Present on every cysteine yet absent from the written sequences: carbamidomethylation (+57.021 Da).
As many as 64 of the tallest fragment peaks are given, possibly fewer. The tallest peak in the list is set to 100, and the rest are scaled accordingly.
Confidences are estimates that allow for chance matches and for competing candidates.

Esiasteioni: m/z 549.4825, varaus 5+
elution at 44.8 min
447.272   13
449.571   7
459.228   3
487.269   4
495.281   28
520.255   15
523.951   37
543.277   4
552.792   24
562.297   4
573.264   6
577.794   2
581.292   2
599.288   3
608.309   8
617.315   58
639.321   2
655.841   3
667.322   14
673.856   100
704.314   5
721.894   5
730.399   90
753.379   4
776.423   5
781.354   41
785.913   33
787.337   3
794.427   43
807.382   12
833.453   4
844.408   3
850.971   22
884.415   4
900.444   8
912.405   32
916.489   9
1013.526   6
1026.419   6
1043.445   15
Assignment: AHPDVFNMMLQILEDGRLTDSKGR, 99%
Modified residues: none
Monoisotopic mass: 2742.3582 Da
Precursor mass error: +6.5 ppm
Backbone bonds with an ion: 13 of 23
Residues the ladder does not order: A1-V5, N7-M8, G16-R17, L18-T19, S21-R24
Fragment annotation:
- 447.272: y4
- 449.571: y12+++
- 459.228: int. PDVF
- 487.269: y13+++
- 495.281: y9++
- 520.255: b5
- 552.792: y10++
- 562.297: y5
- 573.264: int. PDVFN
- 608.309: y11-H2O++
- 617.315: y11++
- 667.322: b6
- 673.856: y12++
- 704.314: int. PDVFNM
- 730.399: y13++
- 776.423: y7
- 785.913: y14-NH3++
- 794.427: y14++
- 850.971: y15++
- 884.415: a8
- 912.405: b8
- 916.489: y16++
- 1026.419: b9-NH3
- 1043.445: b9

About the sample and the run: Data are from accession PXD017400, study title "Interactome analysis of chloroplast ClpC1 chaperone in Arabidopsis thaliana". In terms of species, the sample is from Arabidopsis thaliana. Sample details: material: rosette leaf, StrepTactin affinity eluate. Cleavage enzyme: trypsin. Recorded on Q Exactive.